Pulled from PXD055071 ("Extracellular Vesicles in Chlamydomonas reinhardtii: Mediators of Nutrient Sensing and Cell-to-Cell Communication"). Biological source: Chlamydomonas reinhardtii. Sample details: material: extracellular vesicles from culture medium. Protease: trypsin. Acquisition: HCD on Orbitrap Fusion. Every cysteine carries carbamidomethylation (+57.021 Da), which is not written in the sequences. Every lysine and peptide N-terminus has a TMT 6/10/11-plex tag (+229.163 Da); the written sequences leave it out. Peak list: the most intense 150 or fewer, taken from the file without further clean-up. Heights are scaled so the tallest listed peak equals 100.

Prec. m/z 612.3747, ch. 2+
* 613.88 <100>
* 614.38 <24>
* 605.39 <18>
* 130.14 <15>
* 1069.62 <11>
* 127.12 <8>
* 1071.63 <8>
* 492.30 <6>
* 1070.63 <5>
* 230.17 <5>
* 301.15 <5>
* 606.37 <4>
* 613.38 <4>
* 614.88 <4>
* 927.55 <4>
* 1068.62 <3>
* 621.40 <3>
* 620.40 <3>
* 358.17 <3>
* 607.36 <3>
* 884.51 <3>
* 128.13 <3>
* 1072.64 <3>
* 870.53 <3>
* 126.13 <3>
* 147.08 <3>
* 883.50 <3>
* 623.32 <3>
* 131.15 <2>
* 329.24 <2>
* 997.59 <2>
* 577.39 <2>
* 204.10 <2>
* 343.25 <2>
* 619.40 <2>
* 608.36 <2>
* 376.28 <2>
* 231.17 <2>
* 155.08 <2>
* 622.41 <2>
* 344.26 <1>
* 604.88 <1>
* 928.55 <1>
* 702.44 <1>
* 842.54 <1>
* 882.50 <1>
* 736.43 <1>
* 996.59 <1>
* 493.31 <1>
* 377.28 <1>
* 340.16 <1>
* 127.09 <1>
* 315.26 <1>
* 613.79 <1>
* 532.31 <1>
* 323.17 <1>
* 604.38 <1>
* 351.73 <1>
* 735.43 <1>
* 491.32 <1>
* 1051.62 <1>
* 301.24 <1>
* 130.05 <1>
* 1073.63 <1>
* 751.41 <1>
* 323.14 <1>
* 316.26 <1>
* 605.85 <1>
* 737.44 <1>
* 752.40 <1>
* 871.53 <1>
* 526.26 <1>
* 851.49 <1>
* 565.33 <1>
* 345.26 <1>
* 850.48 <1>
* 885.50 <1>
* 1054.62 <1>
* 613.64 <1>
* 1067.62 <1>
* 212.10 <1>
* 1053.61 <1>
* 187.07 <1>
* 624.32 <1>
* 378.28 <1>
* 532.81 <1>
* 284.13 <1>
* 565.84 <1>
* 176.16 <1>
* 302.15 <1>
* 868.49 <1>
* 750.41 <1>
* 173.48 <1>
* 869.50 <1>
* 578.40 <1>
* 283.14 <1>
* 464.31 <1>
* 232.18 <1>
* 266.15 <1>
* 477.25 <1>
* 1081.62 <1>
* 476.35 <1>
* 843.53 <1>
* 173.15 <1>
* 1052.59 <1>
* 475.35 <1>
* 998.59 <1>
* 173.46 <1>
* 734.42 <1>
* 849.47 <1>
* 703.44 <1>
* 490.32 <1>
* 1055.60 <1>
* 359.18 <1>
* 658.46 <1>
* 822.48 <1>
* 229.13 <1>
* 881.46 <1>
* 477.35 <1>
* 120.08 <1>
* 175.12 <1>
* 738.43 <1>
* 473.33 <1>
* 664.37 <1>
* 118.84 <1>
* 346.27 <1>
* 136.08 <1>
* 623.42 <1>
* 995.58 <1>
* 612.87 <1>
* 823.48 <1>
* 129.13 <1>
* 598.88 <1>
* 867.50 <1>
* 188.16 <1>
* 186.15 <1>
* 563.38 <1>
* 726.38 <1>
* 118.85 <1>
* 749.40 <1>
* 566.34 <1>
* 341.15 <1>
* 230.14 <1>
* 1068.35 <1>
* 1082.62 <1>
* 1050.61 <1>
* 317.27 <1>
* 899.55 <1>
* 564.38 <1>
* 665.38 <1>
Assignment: LFDGSVK
Match confidence: 90%
Alternative assignments: none
Elemental formula: C51[13C]8H96N10[15N]2O15; Calculated monoisotopic mass: 1222.7327 Da; Precursor mass error: +1.7 ppm; Explained intensity: 13%; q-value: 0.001; Species: Chlamydomonas reinhardtii; Observed mass: 1222.735 Da
Peaks accounted for: y1 (376.28); y2 (475.35); y4 (619.40); y5 (734.42); b1 (343.25); b2 (490.32); b5 (749.40); a1 (315.26); Imm-F (120.08); tag ion (230.17); reporter (126.13); reporter (127.12); reporter (128.13); reporter (129.13); reporter (130.14); reporter (131.15); tag ion iso1 (231.17); tag ion iso2 (232.18)